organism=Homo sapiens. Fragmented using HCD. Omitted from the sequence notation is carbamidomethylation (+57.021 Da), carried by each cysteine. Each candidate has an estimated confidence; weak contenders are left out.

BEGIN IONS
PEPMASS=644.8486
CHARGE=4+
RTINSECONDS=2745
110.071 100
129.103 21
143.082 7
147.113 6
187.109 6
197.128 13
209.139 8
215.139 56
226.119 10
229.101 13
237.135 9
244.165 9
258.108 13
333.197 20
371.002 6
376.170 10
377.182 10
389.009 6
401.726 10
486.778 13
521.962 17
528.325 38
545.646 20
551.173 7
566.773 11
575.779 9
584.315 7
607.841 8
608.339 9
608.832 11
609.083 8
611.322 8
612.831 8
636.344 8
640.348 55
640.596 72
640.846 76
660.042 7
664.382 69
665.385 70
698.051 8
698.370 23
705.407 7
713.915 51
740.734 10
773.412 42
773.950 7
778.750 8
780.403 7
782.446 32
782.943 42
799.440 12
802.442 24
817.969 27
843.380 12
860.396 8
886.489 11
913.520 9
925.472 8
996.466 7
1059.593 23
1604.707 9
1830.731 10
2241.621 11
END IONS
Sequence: ELNKDENVAHVLLEGLHHQRPK (0.99)
Molecular formula: C112H182N36O34 | Calculated mass: 2575.3619 Da | Error: +1.3 ppm | Bond coverage: 14 of 21 | Observed mass: 2575.365 Da
Fragment ions: {"147.113": "y1", "244.165": "y2", "528.325": "y4", "665.385": "y5", "333.197": "y5++", "802.442": "y6", "401.726": "y6++", "486.778": "y8++", "607.841": "y10++", "664.382": "y11++", "713.915": "y12++", "782.446": "y13++", "521.962": "y13+++", "817.969": "y14++", "545.646": "y14+++", "740.734": "y19+++", "778.750": "y20+++", "584.315": "y20++++", "843.380": "b7", "575.779": "b10++", "129.103": "y1-H2O", "705.407": "y12-NH3++", "996.466": "b9-NH3", "566.773": "b10-H2O++", "215.139": "a2", "640.348": "precursor-H2O++++", "640.596": "precursor-NH3++++", "209.139": "internal-HV-CO", "237.135": "internal-HV", "110.071": "Imm-H", "608.339": "y10++ iso1", "640.846": "precursor-NH3++++ iso1", "782.943": "y13++ iso1"}